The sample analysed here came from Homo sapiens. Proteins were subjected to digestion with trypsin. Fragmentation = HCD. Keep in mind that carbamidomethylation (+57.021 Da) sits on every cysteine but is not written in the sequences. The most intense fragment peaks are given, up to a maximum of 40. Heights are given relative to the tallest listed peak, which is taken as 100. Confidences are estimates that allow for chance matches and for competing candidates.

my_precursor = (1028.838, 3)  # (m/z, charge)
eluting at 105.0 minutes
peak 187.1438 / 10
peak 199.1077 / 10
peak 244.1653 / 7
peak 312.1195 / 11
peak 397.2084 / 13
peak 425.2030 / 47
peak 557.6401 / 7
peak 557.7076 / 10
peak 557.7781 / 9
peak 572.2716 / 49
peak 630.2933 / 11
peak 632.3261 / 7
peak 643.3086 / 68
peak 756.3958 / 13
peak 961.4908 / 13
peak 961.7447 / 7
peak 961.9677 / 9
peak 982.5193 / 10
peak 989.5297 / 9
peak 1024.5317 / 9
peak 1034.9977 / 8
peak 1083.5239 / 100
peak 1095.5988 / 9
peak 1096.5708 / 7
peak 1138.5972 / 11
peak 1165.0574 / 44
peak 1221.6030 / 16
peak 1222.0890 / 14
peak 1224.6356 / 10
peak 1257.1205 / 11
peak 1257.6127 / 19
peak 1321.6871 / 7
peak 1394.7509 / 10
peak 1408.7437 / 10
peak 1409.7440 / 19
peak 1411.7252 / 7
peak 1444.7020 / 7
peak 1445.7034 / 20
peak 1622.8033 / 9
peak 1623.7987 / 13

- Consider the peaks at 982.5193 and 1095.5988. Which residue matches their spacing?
  Subtraction gives 113.0795, which matches the residue mass of leucine or isoleucine (L/I) (113.0841).

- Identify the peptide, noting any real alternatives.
  (-17.03)-QAELFALYPSVDEEDAVEIRPVPECPK, confident

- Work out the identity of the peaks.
  y2 244.1653
y5 630.2933
y8 982.5193
y9 1095.5988
y10 1224.6356
y12 1394.7509
y18(2+) 1034.9977
y19(2+) 1083.5239
y20(2+) 1165.0574
y21(2+) 1221.6030
y22(2+) 1257.1205
b3 312.1195
b4 425.2030
b5 572.2716
b6 643.3086
b7 756.3958
a4 397.2084
y22(2+) isotope 1257.6127

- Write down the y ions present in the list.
  y2, y5, y8, y9, y10, y12, y18, y19, y20, y21 and y22.